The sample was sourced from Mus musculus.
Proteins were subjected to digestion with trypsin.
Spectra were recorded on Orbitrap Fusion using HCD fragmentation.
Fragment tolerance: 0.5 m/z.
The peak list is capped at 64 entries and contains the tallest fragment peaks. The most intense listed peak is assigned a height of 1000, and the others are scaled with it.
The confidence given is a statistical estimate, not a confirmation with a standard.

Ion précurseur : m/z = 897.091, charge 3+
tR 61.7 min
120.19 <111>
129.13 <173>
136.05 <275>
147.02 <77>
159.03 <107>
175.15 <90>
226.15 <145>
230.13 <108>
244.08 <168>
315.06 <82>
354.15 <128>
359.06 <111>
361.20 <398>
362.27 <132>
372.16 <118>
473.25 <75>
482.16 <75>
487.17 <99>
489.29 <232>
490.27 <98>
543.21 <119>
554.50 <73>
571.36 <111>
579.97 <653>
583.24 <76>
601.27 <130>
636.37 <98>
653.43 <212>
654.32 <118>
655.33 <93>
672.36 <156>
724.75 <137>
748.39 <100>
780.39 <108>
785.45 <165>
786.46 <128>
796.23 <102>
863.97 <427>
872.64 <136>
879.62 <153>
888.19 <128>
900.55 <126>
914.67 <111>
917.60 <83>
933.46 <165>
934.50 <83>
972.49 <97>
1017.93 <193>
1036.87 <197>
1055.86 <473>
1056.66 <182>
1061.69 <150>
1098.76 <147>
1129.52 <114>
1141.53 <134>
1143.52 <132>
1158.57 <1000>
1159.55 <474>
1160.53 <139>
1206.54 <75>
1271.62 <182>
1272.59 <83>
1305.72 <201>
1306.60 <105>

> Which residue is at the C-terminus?
K = lysine.

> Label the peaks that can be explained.
- 147.02: y1 +K
- 933.46: y8
- 1061.69: y9 +Q
- 1158.57: y10 +P
- 579.97: y10(2+)
- 1305.72: y11 +F
- 653.43: y11(2+)
- 230.13: b2 +TQ
- 473.25: b4 +QD
- 601.27: b5 +Q
- 672.36: b6 +A
- 785.45: b7 +L
- 900.55: b8 +D
- 1143.52: b10 +QD
- 1271.62: b11 +Q
- 636.37: b11(2+)
- 129.13: y1-H2O
- 583.24: b5-H2O
- 120.19: imm F
- 934.50: y8 13C
- 1159.55: y10 13C
- 1272.59: b11 13C
- 1306.60: y11 13C

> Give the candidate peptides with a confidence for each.
TQQDQALDQDQLFPQQQNAELCK
Confidence: 0.99
Close rivals: none

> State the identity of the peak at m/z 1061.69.
The ion y9 gives the peak at m/z 1061.69; it corresponds to the last 9 residues (QQQNAELCK), charge 1+.

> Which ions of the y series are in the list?
y1, y8, y9, y10 and y11.

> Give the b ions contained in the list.
b2, b4, b5, b6, b7, b8, b10 and b11.

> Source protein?
Mcf.2 transforming sequence (Mcf2, Q8BLE2), residues 921 to 943.